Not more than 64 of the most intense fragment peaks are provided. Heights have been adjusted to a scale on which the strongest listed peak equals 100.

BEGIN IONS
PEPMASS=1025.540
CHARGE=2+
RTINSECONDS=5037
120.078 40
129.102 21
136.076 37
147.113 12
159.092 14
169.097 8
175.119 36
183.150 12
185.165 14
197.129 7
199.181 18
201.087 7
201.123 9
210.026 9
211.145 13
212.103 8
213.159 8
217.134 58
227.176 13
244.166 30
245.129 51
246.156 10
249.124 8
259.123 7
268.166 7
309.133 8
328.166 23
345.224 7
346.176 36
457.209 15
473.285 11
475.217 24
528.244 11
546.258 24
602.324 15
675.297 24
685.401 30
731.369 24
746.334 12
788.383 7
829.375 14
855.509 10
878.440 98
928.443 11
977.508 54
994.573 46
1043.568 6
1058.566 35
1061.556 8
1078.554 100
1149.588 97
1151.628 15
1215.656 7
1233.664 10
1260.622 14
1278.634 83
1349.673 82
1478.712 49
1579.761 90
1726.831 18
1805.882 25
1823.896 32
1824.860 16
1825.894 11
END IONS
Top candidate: ILPFTEAEATVFEEQVAR (probable)
Modifications: none | Chemical formula: C93H144N22O30 | Calculated monoisotopic mass: 2049.0419 Da | Bond coverage: 16 of 17 | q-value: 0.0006 | Source protein: Nitric-oxide reductase (MELA_00936, A0A564ZHD0) | Location: 115-132
Assigned peaks: 175.119 (y1), 183.150 (int LP-CO), 199.181 (a2), 201.087 (int EA), 201.123 (int TV), 211.145 (int LP), 217.134 (int PF-CO), 227.176 (b2), 245.129 (int PF), 246.156 (y2), 249.124 (int FT), 328.166 (int PFT-H2O), 345.224 (y3), 346.176 (int PFT), 473.285 (y4), 475.217 (int PFTE), 546.258 (int PFTEA), 602.324 (y5), 675.297 (int PFTEAE), 731.369 (y6), 878.440 (y7), 977.508 (y8), 1078.554 (y9), 1149.588 (y10), 1260.622 (y11-H2O), 1278.634 (y11), 1349.673 (y12), 1478.712 (y13), 1579.761 (y14), 1726.831 (y15), 1805.882 (y16-H2O), 1823.896 (y16)

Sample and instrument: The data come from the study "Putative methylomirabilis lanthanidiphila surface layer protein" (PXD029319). The sample was sourced from Candidatus Methylomirabilis lanthanidiphila. Recorded for this sample: material: enriched S-layer patches from bioreactor enrichment culture; medium: nitrite mineral medium with methane; extract: S-layer enrichment (SDS boiling, ultracentrifugation). The digestion used trypsin. What were the spectra measured on? Q Exactive.